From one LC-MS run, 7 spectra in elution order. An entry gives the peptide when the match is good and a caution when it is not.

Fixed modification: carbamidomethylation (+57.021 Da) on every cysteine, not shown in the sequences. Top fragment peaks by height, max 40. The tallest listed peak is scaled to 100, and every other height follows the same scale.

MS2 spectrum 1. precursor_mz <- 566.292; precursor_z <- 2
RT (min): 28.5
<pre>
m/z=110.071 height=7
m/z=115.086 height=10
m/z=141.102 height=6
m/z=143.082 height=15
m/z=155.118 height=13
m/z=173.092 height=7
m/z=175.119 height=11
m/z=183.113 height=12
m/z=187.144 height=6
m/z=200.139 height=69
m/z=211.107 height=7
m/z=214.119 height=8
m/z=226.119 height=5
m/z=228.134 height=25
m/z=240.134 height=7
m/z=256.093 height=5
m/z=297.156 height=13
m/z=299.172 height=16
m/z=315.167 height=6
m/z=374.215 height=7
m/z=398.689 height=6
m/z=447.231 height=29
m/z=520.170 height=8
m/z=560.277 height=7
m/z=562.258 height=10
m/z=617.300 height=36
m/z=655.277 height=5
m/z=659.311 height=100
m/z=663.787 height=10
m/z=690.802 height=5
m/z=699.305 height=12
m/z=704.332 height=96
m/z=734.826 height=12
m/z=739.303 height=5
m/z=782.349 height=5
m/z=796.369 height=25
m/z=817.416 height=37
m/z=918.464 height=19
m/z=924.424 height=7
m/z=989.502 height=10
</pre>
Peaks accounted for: 175.119 (y1 +R), 374.215 (y3 +AQ), 560.277 (y5 +GE), 617.300 (y6 +G), 704.332 (y7 +S), 817.416 (y8 +L), 918.464 (y9 +T), 989.502 (y10 +A), 143.082 (b2 +AA), 214.119 (b3 +A), 315.167 (b4 +T), 297.156 (b4-H2O), 115.086 (a2)
Candidate sequences:
* AAATLSGGEAQR: 0.99
Mods: none
Elemental formula: C45H78N16O18
Monoisotopic mass: 1130.5680 Da
Bonds covered: 8 of 11
Further peaks fit a co-eluting peptide: NLAAGTDEQHPDSQGR/3 at m/z 565.93, with 228.134 (b2), 299.172 (b3), 447.231 (y4), 562.258 (y5), 659.311 (y6), 796.369 (y7), 924.424 (y8)

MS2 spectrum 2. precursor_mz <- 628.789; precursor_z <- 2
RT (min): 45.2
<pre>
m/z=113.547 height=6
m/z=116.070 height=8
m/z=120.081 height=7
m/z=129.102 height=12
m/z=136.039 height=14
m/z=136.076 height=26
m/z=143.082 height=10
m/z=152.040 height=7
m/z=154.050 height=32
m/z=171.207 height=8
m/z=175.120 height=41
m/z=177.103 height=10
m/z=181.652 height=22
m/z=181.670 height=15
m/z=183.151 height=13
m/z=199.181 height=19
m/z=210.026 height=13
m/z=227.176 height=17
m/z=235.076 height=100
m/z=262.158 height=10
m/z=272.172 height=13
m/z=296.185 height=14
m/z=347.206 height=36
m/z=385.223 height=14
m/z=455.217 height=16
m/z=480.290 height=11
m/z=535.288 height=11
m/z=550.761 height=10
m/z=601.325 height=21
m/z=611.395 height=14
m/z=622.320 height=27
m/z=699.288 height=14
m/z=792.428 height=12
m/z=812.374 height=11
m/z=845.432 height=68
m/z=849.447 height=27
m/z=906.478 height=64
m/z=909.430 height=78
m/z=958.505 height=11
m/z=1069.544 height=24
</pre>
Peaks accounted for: 699.288 (y6), 812.374 (y7 +L), 909.430 (y8 +P), 455.217 (y8++), 235.076 (b2 +SM(ox)), 129.102 (y1-H2O), 845.432 (y8-CH4SO)
Candidate sequences:
* SM(ox)IPLGSCTM(ox)K: 0.90
Mods: oxidation on M2 and oxidation on M10
Elemental formula: C50H89N13O18S3
Monoisotopic mass: 1255.5611 Da
Bonds covered: 4 of 10

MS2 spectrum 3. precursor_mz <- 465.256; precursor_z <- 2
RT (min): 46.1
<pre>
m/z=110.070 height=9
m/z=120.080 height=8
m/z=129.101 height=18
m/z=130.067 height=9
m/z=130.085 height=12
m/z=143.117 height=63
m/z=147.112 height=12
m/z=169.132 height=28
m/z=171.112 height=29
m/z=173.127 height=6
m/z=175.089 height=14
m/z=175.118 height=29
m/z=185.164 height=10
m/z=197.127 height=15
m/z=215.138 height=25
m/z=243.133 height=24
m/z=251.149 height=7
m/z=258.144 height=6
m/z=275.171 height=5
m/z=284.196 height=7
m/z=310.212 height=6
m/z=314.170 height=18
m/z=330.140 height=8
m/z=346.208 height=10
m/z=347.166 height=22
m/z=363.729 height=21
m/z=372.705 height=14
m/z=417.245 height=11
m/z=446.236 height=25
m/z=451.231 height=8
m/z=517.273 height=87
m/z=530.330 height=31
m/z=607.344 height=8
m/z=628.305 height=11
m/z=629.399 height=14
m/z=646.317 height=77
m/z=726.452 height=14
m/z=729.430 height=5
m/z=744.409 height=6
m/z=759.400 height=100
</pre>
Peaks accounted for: 175.118 (y1 +R), 347.166 (y3 +GD), 446.236 (y4 +V), 517.273 (y5 +A), 646.317 (y6 +E), 759.400 (y7 +L), 171.112 (b2 +AV), 284.196 (b3 +L), 330.140 (y3-NH3), 628.305 (y6-H2O), 143.117 (a2), 215.138 (internal LE-CO), 243.133 (internal LE), 314.170 (internal LEA)
Candidate sequences:
* AVLEAVGDR: 0.99
Mods: none
Elemental formula: C39H68N12O14
Monoisotopic mass: 928.4978 Da
Bonds covered: 6 of 8
Further peaks fit a co-eluting peptide: MAPVLAAQK/2 at m/z 464.77, with 147.112 (y1), 275.171 (y2), 346.208 (y3), 417.245 (y4), 530.330 (y5), 629.399 (y6), 726.452 (y7)

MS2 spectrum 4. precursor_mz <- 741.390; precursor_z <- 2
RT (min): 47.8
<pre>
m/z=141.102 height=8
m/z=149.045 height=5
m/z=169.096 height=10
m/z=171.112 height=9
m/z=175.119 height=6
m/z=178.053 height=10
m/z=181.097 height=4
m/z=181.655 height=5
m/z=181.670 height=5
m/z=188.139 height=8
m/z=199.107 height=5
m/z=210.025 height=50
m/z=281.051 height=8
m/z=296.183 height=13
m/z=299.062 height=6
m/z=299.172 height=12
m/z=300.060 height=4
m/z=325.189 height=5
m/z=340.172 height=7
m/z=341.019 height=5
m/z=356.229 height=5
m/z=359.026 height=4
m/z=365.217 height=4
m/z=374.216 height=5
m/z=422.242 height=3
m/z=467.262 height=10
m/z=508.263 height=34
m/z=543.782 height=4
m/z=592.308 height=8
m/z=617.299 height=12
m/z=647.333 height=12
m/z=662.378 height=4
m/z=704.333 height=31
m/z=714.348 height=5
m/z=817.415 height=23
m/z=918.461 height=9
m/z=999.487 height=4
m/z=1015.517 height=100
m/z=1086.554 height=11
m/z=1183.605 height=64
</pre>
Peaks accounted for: 175.119 (y1 +R), 374.216 (y3 +AQ), 617.299 (y6 +GGE), 704.333 (y7 +S), 817.415 (y8 +L), 918.461 (y9 +T), 1015.517 (y10 +P), 508.263 (y10++), 1086.554 (y11 +A), 543.782 (y11++), 1183.605 (y12 +P), 592.308 (y12++), 171.112 (b2 +LG), 299.172 (b3 +Q), 467.262 (b5 +PA), 647.333 (y13-H2O++), 141.102 (internal PA-CO), 169.096 (internal PA), 181.097 (internal PT-H2O), 199.107 (internal PT)
Candidate sequences:
* LGQPAPTLSGGEAQR: 0.99
Mods: none
Elemental formula: C62H104N20O22
Monoisotopic mass: 1480.7634 Da
Bonds covered: 10 of 14

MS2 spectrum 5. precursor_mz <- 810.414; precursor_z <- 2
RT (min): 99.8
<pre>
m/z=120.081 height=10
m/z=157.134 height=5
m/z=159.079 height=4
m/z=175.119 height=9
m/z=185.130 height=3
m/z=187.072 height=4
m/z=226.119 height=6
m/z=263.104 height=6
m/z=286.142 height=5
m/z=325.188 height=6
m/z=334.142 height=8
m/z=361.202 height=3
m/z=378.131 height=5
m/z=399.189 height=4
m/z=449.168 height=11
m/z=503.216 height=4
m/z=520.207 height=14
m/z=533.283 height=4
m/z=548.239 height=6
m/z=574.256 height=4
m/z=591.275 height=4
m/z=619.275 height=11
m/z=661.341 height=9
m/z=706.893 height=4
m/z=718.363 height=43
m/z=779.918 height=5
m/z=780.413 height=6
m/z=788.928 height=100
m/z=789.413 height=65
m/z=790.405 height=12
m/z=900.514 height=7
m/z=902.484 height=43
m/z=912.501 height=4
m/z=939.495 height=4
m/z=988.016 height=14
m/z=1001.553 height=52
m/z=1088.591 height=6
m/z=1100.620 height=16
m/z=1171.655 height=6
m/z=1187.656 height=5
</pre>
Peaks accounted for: 175.119 (y1 +R), 361.202 (y2 +W), 533.283 (y4 +TA), 661.341 (y6 +GA), 718.363 (y7 +G), 789.413 (y8 +A), 902.484 (y9 +L), 1001.553 (y10 +V), 1100.620 (y11 +V), 1171.655 (y12 +A), 187.072 (b2 +AD), 334.142 (b3 +F), 449.168 (b4 +D), 520.207 (b5 +A), 619.275 (b6 +V), 159.079 (a2), 591.275 (a6), 157.134 (internal LA-CO), 185.130 (internal LA), 263.104 (internal DF), 286.142 (internal DAV), 378.131 (internal DFD), 120.081 (immonium F)
Candidate sequences:
* ADFDAVVLAGGATAWR: 0.99
Mods: none
Elemental formula: C73H110N20O22
Monoisotopic mass: 1618.8104 Da
Bonds covered: 12 of 15

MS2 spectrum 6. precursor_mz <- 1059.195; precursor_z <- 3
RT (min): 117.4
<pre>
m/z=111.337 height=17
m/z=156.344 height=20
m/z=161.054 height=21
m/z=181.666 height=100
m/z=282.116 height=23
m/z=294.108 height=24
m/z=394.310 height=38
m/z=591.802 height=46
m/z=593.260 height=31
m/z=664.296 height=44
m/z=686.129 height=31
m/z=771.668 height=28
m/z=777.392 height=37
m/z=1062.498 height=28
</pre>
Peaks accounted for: 593.260 (y5), 664.296 (y6 +A), 777.392 (y7 +I), 1062.498 (y10 +GDL), 591.802 (b11-H2O++)
Candidate sequences:
* EVETKEQIAATAAISAGDQSIGDLIAEAMDK: 0.60

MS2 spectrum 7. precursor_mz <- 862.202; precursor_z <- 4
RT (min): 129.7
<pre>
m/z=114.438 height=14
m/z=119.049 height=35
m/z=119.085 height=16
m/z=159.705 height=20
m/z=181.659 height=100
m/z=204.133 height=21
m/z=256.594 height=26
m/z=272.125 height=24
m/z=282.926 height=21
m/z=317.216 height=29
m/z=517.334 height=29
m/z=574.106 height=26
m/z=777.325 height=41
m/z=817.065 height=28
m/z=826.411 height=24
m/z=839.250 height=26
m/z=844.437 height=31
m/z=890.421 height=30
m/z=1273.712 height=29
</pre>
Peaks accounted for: 204.133 (y2 +GK), 317.216 (y3 +L), 517.334 (y5 +SL), 1273.712 (y12), 844.437 (y32++++), 777.325 (b7), 890.421 (b8 +I), 826.411 (b8-CH4SO)
Candidate sequences:
* AM(ox)LQDMAILTGGQVISEEVGLTLENADLSLLGK: 0.30
* AMLQDM(ox)AILTGGQVISEEVGLTLENADLSLLGK: 0.30
The peaks do not settle the modification site.

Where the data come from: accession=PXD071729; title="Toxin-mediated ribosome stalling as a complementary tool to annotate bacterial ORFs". The sample material stems from Mycobacterium tuberculosis H37Rv. Peptides were produced with trypsin as the protease. Recorded on Orbitrap Eclipse.